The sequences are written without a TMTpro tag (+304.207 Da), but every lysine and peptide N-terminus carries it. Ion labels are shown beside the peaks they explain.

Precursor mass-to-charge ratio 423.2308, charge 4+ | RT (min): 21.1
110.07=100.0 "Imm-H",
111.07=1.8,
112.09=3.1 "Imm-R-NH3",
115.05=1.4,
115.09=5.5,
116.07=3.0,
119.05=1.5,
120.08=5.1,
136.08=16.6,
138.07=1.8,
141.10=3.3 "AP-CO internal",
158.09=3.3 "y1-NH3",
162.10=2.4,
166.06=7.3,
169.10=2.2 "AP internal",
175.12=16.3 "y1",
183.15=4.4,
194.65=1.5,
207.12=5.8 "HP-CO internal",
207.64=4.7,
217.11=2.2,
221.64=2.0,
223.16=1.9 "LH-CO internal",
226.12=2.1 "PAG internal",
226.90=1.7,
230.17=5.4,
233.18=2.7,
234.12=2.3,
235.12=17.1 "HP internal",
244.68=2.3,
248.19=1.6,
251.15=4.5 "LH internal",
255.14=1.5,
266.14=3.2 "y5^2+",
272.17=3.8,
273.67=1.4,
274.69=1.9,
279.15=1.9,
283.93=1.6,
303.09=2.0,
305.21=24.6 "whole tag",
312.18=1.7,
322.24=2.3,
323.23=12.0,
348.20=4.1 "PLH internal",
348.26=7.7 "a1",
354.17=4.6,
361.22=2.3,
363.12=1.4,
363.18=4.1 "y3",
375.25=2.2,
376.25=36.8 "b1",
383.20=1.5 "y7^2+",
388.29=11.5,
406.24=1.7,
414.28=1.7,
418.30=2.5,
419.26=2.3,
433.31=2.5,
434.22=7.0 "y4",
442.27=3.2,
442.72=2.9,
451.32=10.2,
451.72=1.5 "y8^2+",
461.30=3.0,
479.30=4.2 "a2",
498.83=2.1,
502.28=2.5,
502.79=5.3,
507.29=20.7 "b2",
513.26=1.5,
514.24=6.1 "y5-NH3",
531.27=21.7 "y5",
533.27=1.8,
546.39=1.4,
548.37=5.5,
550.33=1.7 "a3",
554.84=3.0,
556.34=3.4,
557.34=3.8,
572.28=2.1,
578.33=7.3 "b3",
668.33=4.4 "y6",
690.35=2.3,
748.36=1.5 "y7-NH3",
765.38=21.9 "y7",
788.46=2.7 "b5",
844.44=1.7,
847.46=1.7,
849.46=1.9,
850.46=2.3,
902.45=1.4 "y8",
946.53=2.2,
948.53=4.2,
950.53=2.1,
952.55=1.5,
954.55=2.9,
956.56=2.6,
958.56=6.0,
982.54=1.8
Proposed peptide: AMAPLHPHPAGMR
ID confidence: 99%
Not ruled out: none close
Modifications: only the fixed ones
Elemental formula: C68[13C]7H121N21[15N]2O17S2
Precursor mass error: +0.8 ppm
Matched intensity: 60%
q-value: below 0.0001
Protein: Polymerase delta-interacting protein 3 (POLDIP3, Q9BY77)
Residues: 156-168
Organism: Homo sapiens

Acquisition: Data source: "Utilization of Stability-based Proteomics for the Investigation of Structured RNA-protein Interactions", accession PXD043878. The sample analysed here came from Homo sapiens. The sample: strain: LNCaP; material: nuclear lysate. Proteolytic enzyme: trypsin. Acquisition details: instrument Orbitrap Exploris 480, fragmentation HCD.